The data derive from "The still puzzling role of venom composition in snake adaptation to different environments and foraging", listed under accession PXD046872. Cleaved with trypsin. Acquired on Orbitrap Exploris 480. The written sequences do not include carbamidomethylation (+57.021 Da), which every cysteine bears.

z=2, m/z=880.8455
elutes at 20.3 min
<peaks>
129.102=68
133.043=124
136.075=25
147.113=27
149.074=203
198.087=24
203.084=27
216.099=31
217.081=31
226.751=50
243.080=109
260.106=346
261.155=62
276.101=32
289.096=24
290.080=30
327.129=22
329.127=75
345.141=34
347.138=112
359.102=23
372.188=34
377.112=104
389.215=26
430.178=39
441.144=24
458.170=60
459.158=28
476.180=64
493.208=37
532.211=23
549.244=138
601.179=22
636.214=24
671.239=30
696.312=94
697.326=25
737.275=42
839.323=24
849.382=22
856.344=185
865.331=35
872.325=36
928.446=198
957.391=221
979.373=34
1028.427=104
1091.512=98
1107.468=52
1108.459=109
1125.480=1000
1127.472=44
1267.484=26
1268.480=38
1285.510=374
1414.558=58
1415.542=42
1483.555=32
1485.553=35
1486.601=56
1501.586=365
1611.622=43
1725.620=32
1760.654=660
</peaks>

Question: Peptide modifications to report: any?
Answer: No, none.

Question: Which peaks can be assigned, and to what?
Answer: 147.113 y(1) +K, 261.155 y(2) +N, 389.215 y(3) +Q, 549.244 y(4) +C, 696.312 y(5) +F, 856.344 y(6) +C, 957.391 y(7) +T, 1028.427 y(8) +A, 1125.480 y(9) +P, 1285.510 y(10) +C, 1414.558 y(11) +E, 1501.586 y(12) +S, 260.106 b(2) +MQ, 347.138 b(3) +S, 476.180 b(4) +E, 636.214 b(5) +C, 129.102 y(1)-H2O, 372.188 y(3)-NH3, 839.323 y(6)-NH3, 1107.468 y(9)-H2O, 1108.459 y(9)-NH3, 1268.480 y(10)-NH3, 1611.622 y(13)-H2O, 243.080 b(2)-NH3, 329.127 b(3)-H2O, 458.170 b(4)-H2O, 459.158 b(4)-NH3, 872.325 p-NH3²⁺, 198.087 int(QS-H2O), 216.099 int(QS), 217.081 int(SE), 289.096 int(CQ), 290.080 int(EC), 327.129 int(QSE-H2O), 345.141 int(QSE), 359.102 int(SEC-H2O), 377.112 int(SEC), 430.178 int(CPAT), 737.275 int(PATCFC), 133.043 immonium C(cam)

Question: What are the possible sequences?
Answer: MQSECPATCFCQNK - high, 99%

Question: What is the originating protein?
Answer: BATXCRISP1 (A0A1L8D673, Bothrops atrox), residues 225 to 238.

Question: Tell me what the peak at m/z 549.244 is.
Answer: m/z 549.244: y(4), the last 4 residues (CQNK), charge 1+.

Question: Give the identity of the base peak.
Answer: That peak, m/z 1125.480, is y(9): the last 9 residues (PATCFCQNK), charge 1+.